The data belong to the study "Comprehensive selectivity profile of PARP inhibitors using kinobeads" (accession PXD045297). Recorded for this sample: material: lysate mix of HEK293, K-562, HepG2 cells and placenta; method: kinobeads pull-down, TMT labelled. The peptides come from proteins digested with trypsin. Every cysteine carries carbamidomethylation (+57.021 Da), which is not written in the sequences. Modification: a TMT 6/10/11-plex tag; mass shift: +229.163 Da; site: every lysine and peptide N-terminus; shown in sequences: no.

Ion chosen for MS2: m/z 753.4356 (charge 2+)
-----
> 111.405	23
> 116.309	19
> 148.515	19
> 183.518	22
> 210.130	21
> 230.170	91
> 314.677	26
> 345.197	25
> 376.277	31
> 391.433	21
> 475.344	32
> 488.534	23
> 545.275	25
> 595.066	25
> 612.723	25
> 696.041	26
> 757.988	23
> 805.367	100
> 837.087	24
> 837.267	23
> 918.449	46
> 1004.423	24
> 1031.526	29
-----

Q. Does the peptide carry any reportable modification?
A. Modifications to report: none.

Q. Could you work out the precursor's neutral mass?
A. The expression (m/z − 1.00728) × 2 evaluates to 1504.857 Da.

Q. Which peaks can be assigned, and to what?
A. 376.277: y1 +K, 475.344: y2 +V, 345.197: b1 +D, 545.275: b3 +EA, 805.367: b5 +ME, 918.449: b6 +L, 1031.526: b7 +I, 230.170: intact tag

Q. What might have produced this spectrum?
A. DEAMELIVK (confidence 0.99)

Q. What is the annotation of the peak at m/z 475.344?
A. m/z 475.344 corresponds to y2, i.e. the last 2 residues (VK), charge 1+.

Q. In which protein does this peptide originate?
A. Serine/threonine-protein kinase RIO2 (RIOK2, Q9BVS4), residues 210 to 218.

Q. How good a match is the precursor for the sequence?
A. The m/z calculates to 753.4361, so the error is -0.7 ppm.